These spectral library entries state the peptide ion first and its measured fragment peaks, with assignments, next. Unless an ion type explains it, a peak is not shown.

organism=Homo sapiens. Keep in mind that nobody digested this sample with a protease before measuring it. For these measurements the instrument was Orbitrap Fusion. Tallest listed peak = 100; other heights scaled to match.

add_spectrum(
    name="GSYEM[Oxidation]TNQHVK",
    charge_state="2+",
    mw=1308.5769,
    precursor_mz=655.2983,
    MZ=[110.072, 129.103, 130.086, 136.076, 147.113, 237.135, 246.182, 265.119, 290.114, 293.114, 383.241, 481.217, 494.272, 511.300, 625.344, 708.382, 709.368, 726.393, 809.429, 855.419, 873.427, 938.474, 984.460, 1002.472, 1101.535, 1165.534],
    intensity=[7, 6, 8, 100, 16, 9, 15, 14, 25, 16, 25, 7, 9, 7, 23, 6, 5, 51, 58, 7, 47, 41, 28, 34, 16, 14],
    ann=["Imm-H", "y1-H2O", "y1-NH3", "Imm-Y", "y1", "int. HV", "y2", "int. YE-CO", "b3-H2O", "int. YE", "y3", "int. TNQH", "y4-NH3", "y4", "y5", "y6-H2O", "y6-NH3", "y6", "y7-CH4SO", "y7-H2O", "y7", "y8-CH4SO", "y8-H2O", "y8", "y9-CH4SO", "y9"]
)
Confidence: firm, 99%

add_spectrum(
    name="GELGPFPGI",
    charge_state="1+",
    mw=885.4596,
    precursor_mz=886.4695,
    MZ=[187.072, 217.134, 245.129, 268.166, 272.161, 286.176, 300.156, 302.150, 357.177, 415.235, 433.245, 530.299, 573.305, 583.287, 587.318, 601.299, 700.405],
    intensity=[10, 19, 8, 6, 3, 100, 13, 12, 6, 3, 6, 4, 12, 9, 5, 11, 3],
    ann=["b2", "int. PF-CO", "int. PF", "y3-H2O", "a3", "y3", "b3", "int. GPF", "b4", "y4-H2O", "y4", "y5", "a6", "b6-H2O", "y6", "b6", "y7"]
)
Confidence: firm, 98%

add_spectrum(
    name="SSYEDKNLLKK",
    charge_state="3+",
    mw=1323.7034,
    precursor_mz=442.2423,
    MZ=[102.055, 129.102, 130.086, 136.076, 147.077, 147.113, 175.071, 223.108, 244.130, 251.103, 265.118, 275.208, 293.114, 341.218, 388.292, 471.258, 501.374, 615.420, 743.516, 858.544, 969.576, 987.587, 1150.650],
    intensity=[23, 100, 22, 80, 40, 26, 16, 48, 10, 8, 19, 21, 8, 9, 12, 7, 7, 15, 10, 23, 26, 14, 10],
    ann=["Imm-E", "y1-H2O", "y1-NH3", "Imm-Y", "a2", "y1", "b2", "int. SY-CO", "int. DK", "int. SY", "int. YE-CO", "y2", "int. YE", "int. NLL", "y3", "int. DKNL", "y4", "y5", "y6", "y7", "y8-H2O", "y8", "y9"]
)
Confidence: firm, 99%